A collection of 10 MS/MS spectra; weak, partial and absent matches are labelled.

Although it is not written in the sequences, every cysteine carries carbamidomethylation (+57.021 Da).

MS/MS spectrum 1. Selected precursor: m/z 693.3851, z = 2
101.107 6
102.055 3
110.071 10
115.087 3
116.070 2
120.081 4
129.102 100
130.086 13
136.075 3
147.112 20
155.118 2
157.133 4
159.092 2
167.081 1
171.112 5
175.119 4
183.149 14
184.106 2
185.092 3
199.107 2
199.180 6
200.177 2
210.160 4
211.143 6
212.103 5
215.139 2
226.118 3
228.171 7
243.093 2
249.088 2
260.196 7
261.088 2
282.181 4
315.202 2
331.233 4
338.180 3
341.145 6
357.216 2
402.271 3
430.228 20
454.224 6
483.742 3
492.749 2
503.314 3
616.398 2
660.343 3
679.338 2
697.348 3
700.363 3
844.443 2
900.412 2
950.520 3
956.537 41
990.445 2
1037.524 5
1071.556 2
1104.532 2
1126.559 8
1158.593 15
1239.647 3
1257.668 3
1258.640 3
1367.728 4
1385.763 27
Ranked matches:
1. KVSDPNELTAALK [firm, 99%]
Formula: C60H104N16O21
Precursor error: -0.4 ppm
Share of listed intensity explained: 75%
Residues whose order the peaks leave open: P5-E7
Peak assignments: 147.112 y_1 | 260.196 y_2 | 331.233 y_3 | 402.271 y_4 | 503.314 y_5 | 616.398 y_6 | 956.537 y_9 | 1071.556 y_10 | 1158.593 y_11 | 1257.668 y_12 | 228.171 b_2 | 315.202 b_3 | 430.228 b_4 | 492.749 b_9++ | 1126.559 b_11 | 1239.647 b_12 | 129.102 y_1-H2O | 130.086 y_1-NH3 | 210.160 b_2-H2O | 211.143 b_2-NH3 | 483.742 b_9-H2O++ | 1037.524 b_10-H2O | 101.107 a_1 | 200.177 a_2 | 1385.763 precursor | 184.106 int(PN-CO) | 212.103 int(PN) | 215.139 int(LT) | 341.145 int(PNE) | 454.224 int(PNEL) | 102.055 immonium E

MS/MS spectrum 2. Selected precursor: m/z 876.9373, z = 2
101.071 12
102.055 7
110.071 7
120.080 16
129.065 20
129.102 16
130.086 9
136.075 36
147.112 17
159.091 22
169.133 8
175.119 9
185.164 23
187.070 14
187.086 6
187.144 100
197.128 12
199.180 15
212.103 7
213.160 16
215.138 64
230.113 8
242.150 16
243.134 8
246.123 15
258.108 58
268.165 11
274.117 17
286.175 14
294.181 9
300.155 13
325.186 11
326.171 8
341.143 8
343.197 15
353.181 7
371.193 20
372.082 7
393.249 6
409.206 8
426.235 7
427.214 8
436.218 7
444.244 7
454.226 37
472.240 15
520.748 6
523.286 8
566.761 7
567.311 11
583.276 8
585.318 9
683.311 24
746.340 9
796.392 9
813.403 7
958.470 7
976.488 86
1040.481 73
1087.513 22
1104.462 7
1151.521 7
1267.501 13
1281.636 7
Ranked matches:
1. TLAGEIQPM[+15.9949]LCGTAFK [firm, 99%]
Formula: C76H125N19O24S2
Precursor error: +0.8 ppm
Share of listed intensity explained: 71%
Residues whose order the peaks leave open: T1-L2, P8-M9, G12-A14
Peak assignments: 147.112 y_1 | 294.181 y_2 | 523.286 y_5 | 683.311 y_6 | 796.392 y_7 | 1040.481 y_9 | 520.748 y_9++ | 1281.636 y_11 | 215.138 b_2 | 286.175 b_3 | 343.197 b_4 | 472.240 b_5 | 585.318 b_6 | 129.102 y_1-H2O | 130.086 y_1-NH3 | 976.488 y_9-CH4SO | 1151.521 y_10-NH3 | 197.128 b_2-H2O | 268.165 b_3-H2O | 325.186 b_4-H2O | 454.226 b_5-H2O | 567.311 b_6-H2O | 187.144 a_2 | 444.244 a_5 | 129.065 int(AG) | 187.070 int(GE) | 212.103 int(GTA-H2O) | 230.113 int(GTA) | 242.150 int(IQ) | 243.134 int(EI) | 258.108 int(AGE) | 300.155 int(GEI) | 353.181 int(EIQ-H2O) | 371.193 int(EIQ) | 101.071 immonium Q | 102.055 immonium E | 120.080 immonium F

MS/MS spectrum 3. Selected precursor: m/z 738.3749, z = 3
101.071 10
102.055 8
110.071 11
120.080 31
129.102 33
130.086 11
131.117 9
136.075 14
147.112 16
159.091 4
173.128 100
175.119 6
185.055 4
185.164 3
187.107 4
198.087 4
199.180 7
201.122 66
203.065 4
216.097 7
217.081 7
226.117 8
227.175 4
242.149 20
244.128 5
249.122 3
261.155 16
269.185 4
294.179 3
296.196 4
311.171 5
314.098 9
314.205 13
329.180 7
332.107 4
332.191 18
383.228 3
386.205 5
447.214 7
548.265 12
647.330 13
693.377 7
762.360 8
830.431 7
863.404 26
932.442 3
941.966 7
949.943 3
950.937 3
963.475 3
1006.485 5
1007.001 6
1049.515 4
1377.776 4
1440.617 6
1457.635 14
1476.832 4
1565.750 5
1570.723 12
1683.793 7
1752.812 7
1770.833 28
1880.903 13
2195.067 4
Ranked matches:
1. DSEFEEVAHLLIHGHLPNR [good, 90%]
Formula: C98H149N29O30
Precursor error: +0.2 ppm
Share of listed intensity explained: 14%
Residues whose order the peaks leave open: D1-S2, F4-E6, A8-I12, G14-N18
Peak assignments: 175.119 y_1 | 693.377 y_6 | 830.431 y_7 | 1377.776 y_12 | 1476.832 y_13 | 203.065 b_2 | 332.107 b_3 | 185.055 b_2-H2O | 314.098 b_3-H2O | 102.055 immonium E | 110.071 immonium H | 120.080 immonium F

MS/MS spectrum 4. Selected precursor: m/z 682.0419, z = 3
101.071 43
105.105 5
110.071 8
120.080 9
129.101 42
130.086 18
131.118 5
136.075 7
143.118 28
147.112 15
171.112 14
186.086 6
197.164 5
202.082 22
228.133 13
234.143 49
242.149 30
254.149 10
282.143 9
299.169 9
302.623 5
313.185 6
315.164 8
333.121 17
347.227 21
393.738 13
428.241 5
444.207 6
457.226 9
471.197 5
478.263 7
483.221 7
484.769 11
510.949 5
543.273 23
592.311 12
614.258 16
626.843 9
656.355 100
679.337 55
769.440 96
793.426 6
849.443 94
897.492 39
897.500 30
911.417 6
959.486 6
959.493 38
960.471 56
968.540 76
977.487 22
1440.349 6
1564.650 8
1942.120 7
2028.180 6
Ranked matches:
1. KADEVLLQAVQGISNMISK [firm, 99%]
Formula: C88H154N24O29S
Precursor error: +0.2 ppm
Share of listed intensity explained: 82%
Residues whose order the peaks leave open: K1-D3, V10-Q11
Peak assignments: 147.112 y_1 | 234.143 y_2 | 347.227 y_3 | 478.263 y_4 | 592.311 y_5 | 679.337 y_6 | 849.443 y_8 | 315.164 b_3 | 444.207 b_4 | 543.273 b_5 | 656.355 b_6 | 769.440 b_7 | 897.500 b_8 | 968.540 b_9 | 484.769 b_9++ | 626.843 b_12++ | 129.101 y_1-H2O | 130.086 y_1-NH3 | 959.493 y_9-H2O | 960.471 y_9-NH3 | 143.118 int(AV-CO) | 171.112 int(AV) | 186.086 int(QG) | 202.082 int(SN) | 228.133 int(VQ) | 242.149 int(LQ) | 299.169 int(QAV) | 313.185 int(LQA) | 333.121 int(SNM) | 457.226 int(DEVL) | 101.071 immonium Q

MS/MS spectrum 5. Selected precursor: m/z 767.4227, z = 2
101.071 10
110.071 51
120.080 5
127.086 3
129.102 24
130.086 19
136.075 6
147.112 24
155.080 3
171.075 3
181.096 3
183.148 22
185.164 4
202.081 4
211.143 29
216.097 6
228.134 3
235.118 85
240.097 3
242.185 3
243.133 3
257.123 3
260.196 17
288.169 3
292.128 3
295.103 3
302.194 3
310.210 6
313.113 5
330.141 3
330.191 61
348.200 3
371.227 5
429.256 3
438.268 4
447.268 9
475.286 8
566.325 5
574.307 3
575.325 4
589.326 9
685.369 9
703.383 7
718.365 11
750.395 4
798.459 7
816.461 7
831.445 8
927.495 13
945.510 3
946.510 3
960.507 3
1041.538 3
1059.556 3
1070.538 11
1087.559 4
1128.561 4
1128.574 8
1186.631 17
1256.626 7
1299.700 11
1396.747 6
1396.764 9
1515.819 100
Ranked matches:
1. HPLVQQIENSQLK [firm, 99%]
Formula: C67H112N20O21
Precursor error: -0.2 ppm
Share of listed intensity explained: 77%
Residues whose order the peaks leave open: S10-Q11
Peak assignments: 147.112 y_1 | 260.196 y_2 | 475.286 y_4 | 589.326 y_5 | 718.365 y_6 | 831.445 y_7 | 1087.559 y_9 | 1186.631 y_10 | 1299.700 y_11 | 1396.764 y_12 | 235.118 b_2 | 348.200 b_3 | 447.268 b_4 | 575.325 b_5 | 703.383 b_6 | 816.461 b_7 | 945.510 b_8 | 1059.556 b_9 | 129.102 y_1-H2O | 130.086 y_1-NH3 | 242.185 y_2-H2O | 371.227 y_3-NH3 | 1070.538 y_9-NH3 | 330.191 b_3-H2O | 429.256 b_4-H2O | 685.369 b_6-H2O | 798.459 b_7-H2O | 927.495 b_8-H2O | 1041.538 b_9-H2O | 1128.574 b_10-H2O | 1256.626 b_11-H2O | 183.148 int(PL-CO) | 202.081 int(NS) | 211.143 int(PL) | 216.097 int(SQ) | 228.134 int(VQ) | 243.133 int(IE) | 257.123 int(QQ) | 310.210 int(PLV) | 330.141 int(NSQ) | 438.268 int(PLVQ) | 566.325 int(PLVQQ) | 101.071 immonium Q | 110.071 immonium H | 946.510 b_8 13C

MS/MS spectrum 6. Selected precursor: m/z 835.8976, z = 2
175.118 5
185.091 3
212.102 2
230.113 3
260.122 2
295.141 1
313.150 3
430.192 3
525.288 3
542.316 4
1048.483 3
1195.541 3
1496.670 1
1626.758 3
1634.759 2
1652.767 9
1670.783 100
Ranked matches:
1. GATTQFGSSYEPNRR [tentative, 60%]
Peak assignments: 175.118 y_1 | 542.316 y_4 | 230.113 b_3 | 1496.670 b_14 | 525.288 y_4-NH3 | 1048.483 y_9-NH3 | 1195.541 y_10-NH3 | 212.102 b_3-H2O | 313.150 b_4-H2O | 1670.783 precursor

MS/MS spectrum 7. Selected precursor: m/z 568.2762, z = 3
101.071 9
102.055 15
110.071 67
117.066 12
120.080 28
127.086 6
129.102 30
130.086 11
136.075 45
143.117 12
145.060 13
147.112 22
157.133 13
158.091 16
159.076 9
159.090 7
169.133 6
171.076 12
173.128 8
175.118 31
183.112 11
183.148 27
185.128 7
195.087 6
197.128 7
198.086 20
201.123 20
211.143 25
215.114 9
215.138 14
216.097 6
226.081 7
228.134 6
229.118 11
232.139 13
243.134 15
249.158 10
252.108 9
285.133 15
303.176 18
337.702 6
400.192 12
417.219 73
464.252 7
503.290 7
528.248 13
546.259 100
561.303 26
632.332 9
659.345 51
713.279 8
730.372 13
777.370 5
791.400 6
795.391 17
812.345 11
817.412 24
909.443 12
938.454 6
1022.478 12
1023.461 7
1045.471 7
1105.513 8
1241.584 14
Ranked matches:
1. GSAVFHGETSALENAGR [firm, 99%]
Formula: C71H111N23O26
Precursor error: -0.2 ppm
Share of listed intensity explained: 57%
From protein: Cytosine deaminase (DASC09_062100, A0AAV5QWP1)
Residues whose order the peaks leave open: G1-S2, V4-F5, H6-T9, S10-A11
Peak assignments: 175.118 y_1 | 232.139 y_2 | 303.176 y_3 | 417.219 y_4 | 546.259 y_5 | 659.345 y_6 | 817.412 y_8 | 1241.584 y_12 | 145.060 b_2 | 216.097 b_3 | 158.091 y_1-NH3 | 215.114 y_2-NH3 | 400.192 y_4-NH3 | 528.248 y_5-H2O | 198.086 b_3-H2O | 117.066 a_2 | 157.133 int(AL-CO) | 159.076 int(SA) | 185.128 int(AL) | 195.087 int(HG) | 215.138 int(LE-CO) | 243.134 int(LE) | 285.133 int(FH) | 102.055 immonium E | 110.071 immonium H | 120.080 immonium F

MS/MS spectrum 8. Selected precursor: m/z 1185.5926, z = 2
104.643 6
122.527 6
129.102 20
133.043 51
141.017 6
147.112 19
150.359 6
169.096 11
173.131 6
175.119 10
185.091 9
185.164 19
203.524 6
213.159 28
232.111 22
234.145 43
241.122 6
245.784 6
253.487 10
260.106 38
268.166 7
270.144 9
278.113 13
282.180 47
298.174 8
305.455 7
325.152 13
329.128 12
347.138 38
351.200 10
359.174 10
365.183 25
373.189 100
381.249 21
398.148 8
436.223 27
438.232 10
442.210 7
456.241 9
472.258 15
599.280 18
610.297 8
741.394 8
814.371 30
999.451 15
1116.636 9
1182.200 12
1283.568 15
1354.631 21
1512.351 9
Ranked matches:
1. IVCVSSISGIAGNLGQTNYAMSK [firm, 99%]
Formula: C100H168N28O34S2
Precursor error: -0.5 ppm
Share of listed intensity explained: 66%
Residues whose order the peaks leave open: I1-V2, S5-I10, A11-L14, G15-Q16, T17-N18
Peak assignments: 147.112 y_1 | 234.145 y_2 | 365.183 y_3 | 436.223 y_4 | 599.280 y_5 | 814.371 y_7 | 999.451 y_9 | 1354.631 y_13 | 213.159 b_2 | 373.189 b_3 | 472.258 b_4 | 129.102 y_1-H2O | 741.394 b_7-H2O | 185.164 a_2 | 232.111 int(VC-CO) | 260.106 int(VC) | 278.113 int(NY) | 329.128 int(CVS-H2O) | 347.138 int(CVS) | 359.174 int(VCV) | 133.043 immonium C(cam)

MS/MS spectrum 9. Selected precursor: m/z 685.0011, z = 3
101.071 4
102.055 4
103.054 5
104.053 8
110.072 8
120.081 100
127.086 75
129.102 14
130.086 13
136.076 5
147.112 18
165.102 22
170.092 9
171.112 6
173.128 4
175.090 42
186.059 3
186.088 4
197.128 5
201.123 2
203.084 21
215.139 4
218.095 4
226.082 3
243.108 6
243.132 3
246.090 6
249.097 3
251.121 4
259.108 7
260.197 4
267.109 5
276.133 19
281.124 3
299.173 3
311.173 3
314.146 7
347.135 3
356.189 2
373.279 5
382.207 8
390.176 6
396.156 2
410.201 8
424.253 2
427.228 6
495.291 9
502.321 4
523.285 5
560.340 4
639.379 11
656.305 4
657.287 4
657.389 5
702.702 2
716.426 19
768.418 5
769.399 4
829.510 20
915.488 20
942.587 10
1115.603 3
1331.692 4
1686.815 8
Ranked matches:
1. AMFQNMTNSLFEHELIK [firm, 99%]
Formula: C91H141N23O27S2
Precursor error: +0.3 ppm
Share of listed intensity explained: 56%
Residues whose order the peaks leave open: A1-M2, F3-N8, S9-L10
Peak assignments: 147.112 y_1 | 260.197 y_2 | 373.279 y_3 | 502.321 y_4 | 639.379 y_5 | 768.418 y_6 | 915.488 y_7 | 1115.603 y_9 | 203.084 b_2 | 129.102 y_1-H2O | 130.086 y_1-NH3 | 1686.815 y_14-NH3 | 175.090 a_2 | 173.128 int(SL-CO) | 201.123 int(SL) | 215.139 int(EL-CO) | 218.095 int(NM-CO) | 243.108 int(QN) | 243.132 int(EL) | 246.090 int(NM) | 249.097 int(EH-H2O) | 267.109 int(EH) | 276.133 int(FQ) | 347.135 int(NMT) | 390.176 int(FQN) | 101.071 immonium Q | 102.055 immonium E | 104.053 immonium M | 110.072 immonium H | 120.081 immonium F

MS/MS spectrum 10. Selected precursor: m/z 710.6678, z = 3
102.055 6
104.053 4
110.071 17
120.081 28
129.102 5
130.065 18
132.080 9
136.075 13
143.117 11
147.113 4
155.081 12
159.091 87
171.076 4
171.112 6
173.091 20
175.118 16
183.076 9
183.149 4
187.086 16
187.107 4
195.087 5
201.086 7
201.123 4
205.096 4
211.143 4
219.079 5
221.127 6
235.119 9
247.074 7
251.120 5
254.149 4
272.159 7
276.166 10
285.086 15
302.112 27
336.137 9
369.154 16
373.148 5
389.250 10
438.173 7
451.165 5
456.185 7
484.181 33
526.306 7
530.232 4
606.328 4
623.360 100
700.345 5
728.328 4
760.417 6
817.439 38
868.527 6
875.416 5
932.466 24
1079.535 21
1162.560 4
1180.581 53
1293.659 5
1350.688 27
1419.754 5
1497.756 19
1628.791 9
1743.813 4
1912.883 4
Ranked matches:
1. EAWDMFGITFDGHPHLTR [firm, 99%]
Formula: C97H136N26O27S
Precursor error: +1.3 ppm
Share of listed intensity explained: 81%
Residues whose order the peaks leave open: E1-A2
Peak assignments: 175.118 y_1 | 276.166 y_2 | 389.250 y_3 | 526.306 y_4 | 623.360 y_5 | 760.417 y_6 | 817.439 y_7 | 932.466 y_8 | 1079.535 y_9 | 1180.581 y_10 | 1293.659 y_11 | 1350.688 y_12 | 1497.756 y_13 | 1628.791 y_14 | 1743.813 y_15 | 201.086 b_2 | 606.328 y_5-NH3 | 1162.560 y_10-H2O | 1912.883 y_16-NH3 | 183.076 b_2-H2O | 369.154 b_3-H2O | 484.181 b_4-H2O | 102.055 a_1 | 173.091 a_2 | 143.117 int(GI-CO) | 171.112 int(GI) | 195.087 int(GH) | 205.096 int(FG) | 219.079 int(DM-CO) | 235.119 int(HP) | 247.074 int(DM) | 254.149 int(GIT-H2O) | 272.159 int(GIT) | 302.112 int(WD) | 336.137 int(MFG) | 373.148 int(AWD) | 451.165 int(DMFG) | 104.053 immonium M | 110.071 immonium H | 120.081 immonium F | 159.091 immonium W

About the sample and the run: Proteins were digested with trypsin. MS instrument: Q Exactive. The software merged each recognised isotope cluster into one peak at charge 1.